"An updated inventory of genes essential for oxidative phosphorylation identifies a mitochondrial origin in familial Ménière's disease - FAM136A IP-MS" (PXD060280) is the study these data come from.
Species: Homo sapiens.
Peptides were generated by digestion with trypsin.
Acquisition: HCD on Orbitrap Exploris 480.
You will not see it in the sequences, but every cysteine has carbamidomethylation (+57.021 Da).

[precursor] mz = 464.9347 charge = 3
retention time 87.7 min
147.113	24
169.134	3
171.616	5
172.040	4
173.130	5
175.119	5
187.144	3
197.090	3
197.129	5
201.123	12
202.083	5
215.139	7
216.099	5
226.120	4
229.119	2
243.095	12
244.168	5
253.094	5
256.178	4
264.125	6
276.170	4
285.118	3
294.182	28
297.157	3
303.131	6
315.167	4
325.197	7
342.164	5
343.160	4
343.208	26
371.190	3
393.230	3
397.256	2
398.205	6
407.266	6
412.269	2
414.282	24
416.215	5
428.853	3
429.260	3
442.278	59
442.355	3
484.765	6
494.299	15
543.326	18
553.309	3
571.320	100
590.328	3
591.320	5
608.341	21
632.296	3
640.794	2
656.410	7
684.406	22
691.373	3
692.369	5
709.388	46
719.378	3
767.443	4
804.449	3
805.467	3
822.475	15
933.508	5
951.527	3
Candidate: RVSVELTNSLFK
Probability: 99%
Alternative assignments: none in contention
Mods: none
Molecular formula: C62H105N17O19
Error: +3.6 ppm
Bond coverage: 10 of 11
Source protein: Junction plakoglobin (JUP, P14923)
Location: 663-674
Taxon: Homo sapiens
Precursor neutral mass: 1391.782 Da
Labelled peaks:
147.113	24 = y1
169.134	3 = ?
171.616	5 = ?
172.040	4 = ?
173.130	5 = internal SL-CO
175.119	5 = ?
187.144	3 = internal LT-CO
197.090	3 = ?
197.129	5 = internal LT-H2O
201.123	12 = internal SL
202.083	5 = internal NS
215.139	7 = internal LT
216.099	5 = internal TN
226.120	4 = ?
229.119	2 = internal VE
243.095	12 = ?
244.168	5 = ?
253.094	5 = ?
256.178	4 = b2
264.125	6 = ?
276.170	4 = y2-H2O
285.118	3 = internal TNS-H2O
294.182	28 = y2
297.157	3 = internal NSL-H2O
303.131	6 = internal TNS
315.167	4 = internal NSL
325.197	7 = b3-H2O
342.164	5 = ?
343.160	4 = ?
343.208	26 = b3
371.190	3 = ?
393.230	3 = b7^2+
397.256	2 = ?
398.205	6 = ?
407.266	6 = y3
412.269	2 = ?
414.282	24 = a4
416.215	5 = internal LTNS
428.853	3 = ?
429.260	3 = ?
442.278	59 = b4
442.355	3 = ?
484.765	6 = b9-H2O^2+
494.299	15 = y4
543.326	18 = a5
553.309	3 = b5-H2O
571.320	100 = b5
590.328	3 = y5-H2O
591.320	5 = y5-NH3
608.341	21 = y5
632.296	3 = ?
640.794	2 = ?
656.410	7 = a6
684.406	22 = b6
691.373	3 = y6-H2O
692.369	5 = y6-NH3
709.388	46 = y6
719.378	3 = ?
767.443	4 = b7-H2O
804.449	3 = ?
805.467	3 = ?
822.475	15 = y7
933.508	5 = y8-H2O
951.527	3 = ?